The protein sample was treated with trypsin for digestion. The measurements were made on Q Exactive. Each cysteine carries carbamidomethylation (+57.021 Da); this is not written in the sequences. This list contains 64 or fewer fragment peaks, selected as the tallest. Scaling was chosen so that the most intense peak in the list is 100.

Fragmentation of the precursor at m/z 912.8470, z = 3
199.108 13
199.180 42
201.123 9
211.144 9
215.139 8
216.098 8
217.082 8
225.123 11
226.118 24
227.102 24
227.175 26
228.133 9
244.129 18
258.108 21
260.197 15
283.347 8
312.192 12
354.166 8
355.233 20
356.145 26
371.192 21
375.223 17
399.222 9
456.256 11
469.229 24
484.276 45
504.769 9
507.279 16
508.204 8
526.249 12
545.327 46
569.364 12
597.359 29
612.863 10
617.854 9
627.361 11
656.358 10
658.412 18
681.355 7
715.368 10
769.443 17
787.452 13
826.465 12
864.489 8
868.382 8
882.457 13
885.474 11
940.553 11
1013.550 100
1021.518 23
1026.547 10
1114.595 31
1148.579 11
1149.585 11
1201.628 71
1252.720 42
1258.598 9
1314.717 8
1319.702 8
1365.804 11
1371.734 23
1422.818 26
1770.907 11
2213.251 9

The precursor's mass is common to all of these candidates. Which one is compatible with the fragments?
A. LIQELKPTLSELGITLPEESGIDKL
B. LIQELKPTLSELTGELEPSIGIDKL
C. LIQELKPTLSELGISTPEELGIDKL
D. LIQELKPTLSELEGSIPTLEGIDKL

Final answer: C, LIQELKPTLSELGISTPEELGIDKL. Totals of matched b and y ions: 13 for A, 11 for B, 18 for C and 11 for D.

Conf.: 99%
Fragment assignments: int. PT (199.11), a_2 (199.18), int. LS (201.12), int. TL (215.14), int. SE (217.08), int. PE (227.10), b_2 (227.18), int. DK (244.13), int. QE (258.11), y_2 (260.20), int. PTL (312.19), b_3 (355.23), int. PEE (356.15), int. IQE (371.19), y_3 (375.22), int. PTLS (399.22), int. PEEL (469.23), b_4 (484.28), y_9^2 (507.28), int. PEELG (526.25), y_5 (545.33), a_5 (569.36), b_5 (597.36), b_11-H2O^2 (617.85), y_6 (658.41), y_7-H2O (769.44), y_7 (787.45), y_9 (1013.55), y_10 (1114.60), y_11 (1201.63), b_11 (1252.72), y_12 (1314.72), b_12 (1365.80), y_13 (1371.73), b_13 (1422.82)